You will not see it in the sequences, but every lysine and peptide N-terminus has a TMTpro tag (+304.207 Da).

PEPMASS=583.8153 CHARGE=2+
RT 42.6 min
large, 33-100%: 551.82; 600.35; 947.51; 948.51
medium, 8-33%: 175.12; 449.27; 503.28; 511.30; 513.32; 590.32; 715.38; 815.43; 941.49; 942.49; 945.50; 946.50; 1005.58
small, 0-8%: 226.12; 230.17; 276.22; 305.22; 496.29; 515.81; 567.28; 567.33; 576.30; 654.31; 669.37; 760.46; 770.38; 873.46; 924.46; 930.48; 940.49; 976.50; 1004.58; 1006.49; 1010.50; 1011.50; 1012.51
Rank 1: M[+15.9949]DSPQIR
Estimated confidence: 99%
Modifications: oxidation on M1; Formula: C42[13C]7H84N12[15N]2O16S; Bond coverage: 4 of 6; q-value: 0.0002; Taxon: Mus musculus; Observed mass: 1165.616 Da
Identified fragments:
precursor-CH4SO^2	551.82
y5	600.35
y1	175.12
b2-CH4SO	503.28
y4	513.32
b3-CH4SO	590.32
b5-CH4SO	815.43
y6	715.38
b3	654.31
b2	567.28
y4-NH3	496.29
intact tag	305.22

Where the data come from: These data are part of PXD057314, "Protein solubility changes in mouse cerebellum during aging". Taxon: Mus musculus. The sample: run type: fraction series; material: cerebellum; fraction: 54. Cleavage enzyme: trypsin. How were the spectra acquired? On Orbitrap Exploris 480, using HCD.